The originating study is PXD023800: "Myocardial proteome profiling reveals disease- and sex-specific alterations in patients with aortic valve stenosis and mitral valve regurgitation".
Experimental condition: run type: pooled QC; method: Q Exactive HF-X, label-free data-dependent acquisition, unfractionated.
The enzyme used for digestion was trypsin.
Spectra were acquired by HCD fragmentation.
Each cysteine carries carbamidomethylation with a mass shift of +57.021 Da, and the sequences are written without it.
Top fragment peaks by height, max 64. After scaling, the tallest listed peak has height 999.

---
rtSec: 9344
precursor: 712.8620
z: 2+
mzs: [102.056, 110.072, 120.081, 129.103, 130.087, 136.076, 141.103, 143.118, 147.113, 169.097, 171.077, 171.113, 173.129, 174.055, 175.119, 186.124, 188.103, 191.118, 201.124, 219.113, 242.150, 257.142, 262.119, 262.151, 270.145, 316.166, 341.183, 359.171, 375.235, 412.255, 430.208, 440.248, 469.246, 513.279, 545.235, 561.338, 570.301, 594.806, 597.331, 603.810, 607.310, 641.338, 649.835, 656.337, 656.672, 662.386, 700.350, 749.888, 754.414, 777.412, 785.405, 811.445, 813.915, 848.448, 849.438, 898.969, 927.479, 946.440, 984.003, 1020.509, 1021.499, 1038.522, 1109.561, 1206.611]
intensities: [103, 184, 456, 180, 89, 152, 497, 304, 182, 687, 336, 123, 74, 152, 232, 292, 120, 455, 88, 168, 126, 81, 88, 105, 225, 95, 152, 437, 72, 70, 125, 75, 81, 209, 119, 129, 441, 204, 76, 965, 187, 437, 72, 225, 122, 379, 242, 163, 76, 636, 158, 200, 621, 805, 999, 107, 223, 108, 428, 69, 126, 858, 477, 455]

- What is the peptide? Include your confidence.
  AFPAW(+3.99)ADTSVLSR, 0.90

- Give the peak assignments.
  120.08 immonium F | 175.12 y1 | 191.12 a2 | 219.11 b2 | 262.15 y2 | 316.17 b3 | 359.17 PAW(+3.99) internal | 375.24 y3 | 430.21 PAW(+3.99)A internal | 545.24 PAW(+3.99)AD internal | 561.34 y5 | 594.81 y11-H2O++ | 603.81 y11++ | 662.39 y6 | 777.41 y7 | 848.45 y8 | 1020.51 y9-H2O | 1021.50 y9-NH3 | 1038.52 y9 | 1109.56 y10 | 1206.61 y11